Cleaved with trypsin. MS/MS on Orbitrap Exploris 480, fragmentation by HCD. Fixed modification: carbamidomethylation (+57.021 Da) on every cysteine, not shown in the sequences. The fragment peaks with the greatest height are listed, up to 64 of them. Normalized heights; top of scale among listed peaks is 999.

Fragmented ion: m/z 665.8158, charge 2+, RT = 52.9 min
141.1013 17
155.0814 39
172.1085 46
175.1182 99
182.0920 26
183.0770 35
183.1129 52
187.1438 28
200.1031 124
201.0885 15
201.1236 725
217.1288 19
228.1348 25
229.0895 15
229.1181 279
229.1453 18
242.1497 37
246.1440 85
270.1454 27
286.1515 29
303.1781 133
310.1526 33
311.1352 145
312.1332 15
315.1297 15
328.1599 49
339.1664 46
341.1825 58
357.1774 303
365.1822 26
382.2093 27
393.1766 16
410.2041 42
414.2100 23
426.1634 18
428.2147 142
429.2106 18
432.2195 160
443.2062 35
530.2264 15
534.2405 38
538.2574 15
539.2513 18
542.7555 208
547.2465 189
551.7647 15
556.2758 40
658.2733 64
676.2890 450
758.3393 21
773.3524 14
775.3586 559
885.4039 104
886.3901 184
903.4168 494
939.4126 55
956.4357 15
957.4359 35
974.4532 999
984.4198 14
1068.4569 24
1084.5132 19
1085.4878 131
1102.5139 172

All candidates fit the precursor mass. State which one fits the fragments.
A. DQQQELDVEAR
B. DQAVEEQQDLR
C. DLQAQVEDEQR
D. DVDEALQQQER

C. Matched b and y fragment ions: 3 for A, 2 for B, 14 for C and 2 for D.

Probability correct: 99%
Peak assignments:
172.1085 int QA-CO
175.1182 y1
200.1031 int QA
201.1236 a2
228.1348 int QV
229.1181 b2
242.1497 int LQ
286.1515 y2-NH3
303.1781 y2
328.1599 int QAQ
339.1664 b3-H2O
357.1774 b3
410.2041 b4-H2O
414.2100 y3-H2O
428.2147 b4
432.2195 y3
443.2062 y7-H2O++
530.2264 y4-NH3
538.2574 b5-H2O
539.2513 b5-NH3
542.7555 y9-H2O++
547.2465 y4
551.7647 y9++
556.2758 b5
658.2733 y5-H2O
676.2890 y5
758.3393 y6-NH3
775.3586 y6
885.4039 y7-H2O
886.3901 y7-NH3
903.4168 y7
956.4357 y8-H2O
957.4359 y8-NH3
974.4532 y8
1085.4878 y9-NH3
1102.5139 y9